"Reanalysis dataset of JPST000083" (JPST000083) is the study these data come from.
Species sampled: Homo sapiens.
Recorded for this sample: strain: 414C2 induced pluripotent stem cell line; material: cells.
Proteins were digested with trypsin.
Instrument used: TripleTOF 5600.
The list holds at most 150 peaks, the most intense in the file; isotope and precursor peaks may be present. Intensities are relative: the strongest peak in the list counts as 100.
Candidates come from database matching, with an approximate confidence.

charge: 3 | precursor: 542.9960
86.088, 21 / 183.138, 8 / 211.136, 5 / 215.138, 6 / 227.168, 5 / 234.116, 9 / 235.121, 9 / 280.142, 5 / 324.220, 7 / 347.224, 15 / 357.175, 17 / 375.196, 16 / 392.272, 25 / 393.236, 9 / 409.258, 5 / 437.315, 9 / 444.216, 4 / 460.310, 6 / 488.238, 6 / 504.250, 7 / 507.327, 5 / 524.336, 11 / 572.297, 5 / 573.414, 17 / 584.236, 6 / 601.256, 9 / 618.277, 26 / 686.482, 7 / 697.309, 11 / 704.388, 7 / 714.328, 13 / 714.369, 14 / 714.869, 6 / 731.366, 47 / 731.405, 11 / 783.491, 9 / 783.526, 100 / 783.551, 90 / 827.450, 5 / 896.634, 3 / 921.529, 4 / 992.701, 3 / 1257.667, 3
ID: NFIENIIPIIISLK - near certain
Elemental formula: C78H131N17O20
Monoisotopic mass: 1625.9756 Da
Precursor mass error: -5.8 ppm
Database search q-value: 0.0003
Protein match: Condensin-2 complex subunit D3 (NCAPD3, P42695)
Residues: 1196-1209
Protein's organism: Homo sapiens
Observed mass: 1625.966 Da
Residues the ladder does not order: N1-I3, S12-K14
Labelled peaks:
783.526: y7
731.366: b6
618.277: b5
392.272: y7(2+)
357.175: internal-IEN
375.196: b3
347.224: y3
714.328: b6-NH3
601.256: b5-NH3
504.250: b4
686.482: y6
460.310: y4
896.634: y8